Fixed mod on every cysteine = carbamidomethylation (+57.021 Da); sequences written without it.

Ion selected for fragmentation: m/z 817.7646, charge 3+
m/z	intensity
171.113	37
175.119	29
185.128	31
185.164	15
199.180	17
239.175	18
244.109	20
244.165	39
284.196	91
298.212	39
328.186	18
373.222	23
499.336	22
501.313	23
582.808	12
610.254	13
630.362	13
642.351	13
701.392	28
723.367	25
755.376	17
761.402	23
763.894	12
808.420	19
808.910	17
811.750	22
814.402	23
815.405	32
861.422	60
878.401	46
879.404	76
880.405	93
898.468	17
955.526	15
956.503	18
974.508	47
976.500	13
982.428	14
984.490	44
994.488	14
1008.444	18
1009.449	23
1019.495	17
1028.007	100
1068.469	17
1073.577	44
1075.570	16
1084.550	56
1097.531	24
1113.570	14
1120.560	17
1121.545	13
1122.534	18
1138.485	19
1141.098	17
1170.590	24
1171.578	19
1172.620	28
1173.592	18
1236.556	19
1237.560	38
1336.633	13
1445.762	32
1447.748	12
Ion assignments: 175.119 = y1 +R, 373.222 = y3 +PT, 501.313 = y4 +K, 630.362 = y5 +E, 701.392 = y6 +A, 861.422 = y7 +C, 974.508 = y8 +L, 1073.577 = y9 +V, 1445.762 = y12 +CLV, 898.468 = y15^2+ +NHV, 984.490 = y17^2+ +GD, 1028.007 = y18^2+ +S, 1084.550 = y19^2+ +L, 723.367 = y19^3+, 1141.098 = y20^2+ +L, 171.113 = b2 +GL, 284.196 = b3 +L, 956.503 = y8-H2O, 1019.495 = y18-NH3^2+
Best candidate: GLLLSGDNHVCLVVLCAEKPTR
How sure: high
Modified residues: only the fixed ones
Chemical formula: C105H179N31O32S2
Calculated mass: 2450.2774 Da
Error: -2.2 ppm
Intensity explained: 41%
Bonds covered: 14 of 21
Measured neutral mass: 2450.272 Da
Stretches of unproven order: G1-L2, G6-D7, N8-V10, C11-V13, P20-T21

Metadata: Organism(s): Nasonia vitripennis. Protease: trypsin. MS instrument: Q Exactive HF.